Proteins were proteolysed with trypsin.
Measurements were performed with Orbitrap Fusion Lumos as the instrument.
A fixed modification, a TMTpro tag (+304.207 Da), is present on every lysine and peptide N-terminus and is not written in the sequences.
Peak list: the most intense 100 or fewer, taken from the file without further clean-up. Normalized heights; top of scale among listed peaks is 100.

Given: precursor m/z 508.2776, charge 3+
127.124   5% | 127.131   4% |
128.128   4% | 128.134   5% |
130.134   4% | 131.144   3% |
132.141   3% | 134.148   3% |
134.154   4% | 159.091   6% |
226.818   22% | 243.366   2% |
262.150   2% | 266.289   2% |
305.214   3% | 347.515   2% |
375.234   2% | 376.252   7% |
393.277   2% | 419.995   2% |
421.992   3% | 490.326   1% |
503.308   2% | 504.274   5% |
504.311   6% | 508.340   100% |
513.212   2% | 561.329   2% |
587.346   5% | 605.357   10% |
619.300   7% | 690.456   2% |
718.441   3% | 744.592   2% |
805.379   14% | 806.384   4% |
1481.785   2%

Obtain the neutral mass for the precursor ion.
Subtract 1.00728 from the m/z and multiply the result by 3: 1521.811 Da.

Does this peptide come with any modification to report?
No modifications to list.

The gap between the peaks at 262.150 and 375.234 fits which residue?
The difference is 113.084, which corresponds to leucine or isoleucine (L/I), residue mass 113.084.

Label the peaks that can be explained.
y_2 (262.150) | y_3 (375.234) | y_4 (504.274) | y_5 (619.300) | y_6 (805.379) | b_1 (376.252) | b_2 (504.311) | b_3 (605.357) | b_4 (718.441) | b_3-H2O (587.346) | Imm-W (159.091) | whole tag (305.214) | reporter (127.124) | reporter (127.131) | reporter (128.128) | reporter (128.134) | reporter (130.134) | reporter (131.144) | reporter (132.141) | reporter (134.148) | reporter (134.154) | y_6 13C (806.384)

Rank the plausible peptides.
AQTLWDELSR
Confidence: 99%
Competing matches: none found